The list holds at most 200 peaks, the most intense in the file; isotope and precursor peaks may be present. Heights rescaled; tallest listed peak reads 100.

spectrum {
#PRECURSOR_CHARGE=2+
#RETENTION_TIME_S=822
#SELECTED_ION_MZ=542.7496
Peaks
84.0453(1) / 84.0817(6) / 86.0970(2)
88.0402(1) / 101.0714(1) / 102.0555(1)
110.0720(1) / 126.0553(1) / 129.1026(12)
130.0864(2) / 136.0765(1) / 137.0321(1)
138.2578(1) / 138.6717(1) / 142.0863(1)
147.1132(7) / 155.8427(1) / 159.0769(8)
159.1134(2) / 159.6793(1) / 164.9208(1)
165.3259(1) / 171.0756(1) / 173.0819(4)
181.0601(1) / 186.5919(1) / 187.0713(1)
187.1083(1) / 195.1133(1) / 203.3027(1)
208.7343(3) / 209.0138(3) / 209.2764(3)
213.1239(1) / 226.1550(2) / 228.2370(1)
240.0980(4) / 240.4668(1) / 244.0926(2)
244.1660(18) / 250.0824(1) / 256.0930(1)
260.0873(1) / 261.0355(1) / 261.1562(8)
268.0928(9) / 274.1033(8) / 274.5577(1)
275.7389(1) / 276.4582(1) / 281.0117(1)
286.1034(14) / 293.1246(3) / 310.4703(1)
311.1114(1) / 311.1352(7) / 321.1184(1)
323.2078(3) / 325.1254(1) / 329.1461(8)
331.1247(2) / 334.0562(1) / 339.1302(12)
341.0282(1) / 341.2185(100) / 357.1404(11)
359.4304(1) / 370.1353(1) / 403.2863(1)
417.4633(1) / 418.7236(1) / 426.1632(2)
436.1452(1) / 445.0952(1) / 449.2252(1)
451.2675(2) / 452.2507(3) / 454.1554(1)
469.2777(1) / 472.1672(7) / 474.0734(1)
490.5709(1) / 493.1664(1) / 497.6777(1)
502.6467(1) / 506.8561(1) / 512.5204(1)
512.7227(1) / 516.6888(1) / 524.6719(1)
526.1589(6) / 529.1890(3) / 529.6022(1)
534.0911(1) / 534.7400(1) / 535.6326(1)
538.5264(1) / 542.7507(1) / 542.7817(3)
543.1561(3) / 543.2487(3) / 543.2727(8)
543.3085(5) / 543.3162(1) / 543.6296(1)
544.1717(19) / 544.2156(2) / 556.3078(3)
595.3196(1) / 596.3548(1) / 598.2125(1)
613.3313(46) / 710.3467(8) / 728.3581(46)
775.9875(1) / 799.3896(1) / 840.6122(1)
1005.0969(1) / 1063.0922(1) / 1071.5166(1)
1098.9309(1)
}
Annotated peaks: 147.11 [y1 +K] | 244.17 [y2 +P] | 341.22 [y3 +P] | 469.28 [y4 +Q] | 556.31 [y5 +S] | 613.33 [y6 +G] | 728.36 [y7 +D] | 799.39 [y8 +A] | 286.10 [b3 +(pyro)-QSS] | 357.14 [b4 +A] | 472.17 [b5 +D] | 529.19 [b6 +G] | 129.10 [y1-H2O] | 130.09 [y1-NH3] | 226.16 [y2-H2O] | 323.21 [y3-H2O] | 451.27 [y4-H2O] | 452.25 [y4-NH3] | 595.32 [y6-H2O] | 710.35 [y7-H2O] | 181.06 [b2-H2O] | 268.09 [b3-H2O] | 339.13 [b4-H2O] | 454.16 [b5-H2O] | 598.21 [b7-H2O] | 84.05 [a1] | 171.08 [a2] | 329.15 [a4] | 542.75 [p^2+] | 159.08 [internal-SA] | 187.07 [internal-AD] | 195.11 [internal-PP] | 244.09 [internal-ADG] | 256.09 [internal-SAD-H2O] | 260.09 [internal-DGS] | 274.10 [internal-SAD] | 331.12 [internal-SADG] | 84.08 [imm. K-NH3] | 88.04 [imm. D] | 101.07 [imm. Q]
Top candidate: (pyro)-QSSADGSQPPK
Probability correct: 99%
Precursor mass error: +1.3 ppm; Explained intensity: 74%; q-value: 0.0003; Protein match: Retinoblastoma-binding protein 5 (RBBP5, Q15291); Organism: Homo sapiens; Observed mass: 1083.485 Da; Order not shown by the fragments: Q1-S3

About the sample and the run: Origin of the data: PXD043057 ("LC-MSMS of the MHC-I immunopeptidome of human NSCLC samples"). The sample under study is from Homo sapiens. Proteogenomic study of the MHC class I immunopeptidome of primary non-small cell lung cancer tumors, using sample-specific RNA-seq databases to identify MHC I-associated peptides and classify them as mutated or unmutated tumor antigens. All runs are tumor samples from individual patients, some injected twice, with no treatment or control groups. Recorded for this sample: material: lung tumor tissue; clinical group: non-small cell lung carcinoma; extract: MHC class I immunoprecipitation (W6/32), eluted peptides. These are peptides measured without any protease digest. Run on orbitrap.